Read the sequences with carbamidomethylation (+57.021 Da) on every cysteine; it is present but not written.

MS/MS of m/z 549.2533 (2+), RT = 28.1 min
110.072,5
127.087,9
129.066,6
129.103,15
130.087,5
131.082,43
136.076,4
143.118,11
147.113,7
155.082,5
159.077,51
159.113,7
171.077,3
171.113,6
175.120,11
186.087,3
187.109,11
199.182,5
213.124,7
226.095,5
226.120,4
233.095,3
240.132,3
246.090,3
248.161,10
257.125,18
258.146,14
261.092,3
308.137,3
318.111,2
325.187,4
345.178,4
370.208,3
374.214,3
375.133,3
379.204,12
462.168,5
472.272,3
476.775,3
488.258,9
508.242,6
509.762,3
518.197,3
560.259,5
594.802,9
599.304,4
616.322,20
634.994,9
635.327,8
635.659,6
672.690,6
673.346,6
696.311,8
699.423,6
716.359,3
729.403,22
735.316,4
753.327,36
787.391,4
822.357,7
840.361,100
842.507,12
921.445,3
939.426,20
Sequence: SAVSGGMEMTK (prob. 0.99)
PTMs: none
Monoisotopic mass: 1096.4893 Da
Bond coverage: 8 of 10
Protein match: Perilipin (LOC110079272, A0A6J0TNK6)
Organism: Pogona vitticeps
Measured neutral mass: 1096.492 Da
Residues the ladder does not order: S1-A2, G6-M7
Fragment matches:
840.361: y8
159.077: b2
131.082: a2
753.327: y7
939.426: y9
129.103: y1-H2O
258.146: b3
379.204: y3
187.109: int. VS
143.118: int. AV-CO
248.161: y2
696.311: y6
159.113: int. VS-CO
822.357: y8-H2O
147.113: y1
508.242: y4
171.113: int. AV
130.087: y1-NH3
345.178: b4
735.316: y7-H2O
261.092: int. ME
375.133: int. GGME
233.095: int. MT
240.132: b3-H2O
246.090: int. GGM
318.111: int. GME

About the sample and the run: Organisms in this study: Anolis carolinensis and Pogona vitticeps. Cleaved with trypsin. How were the spectra acquired? On Orbitrap Exploris 480, using HCD.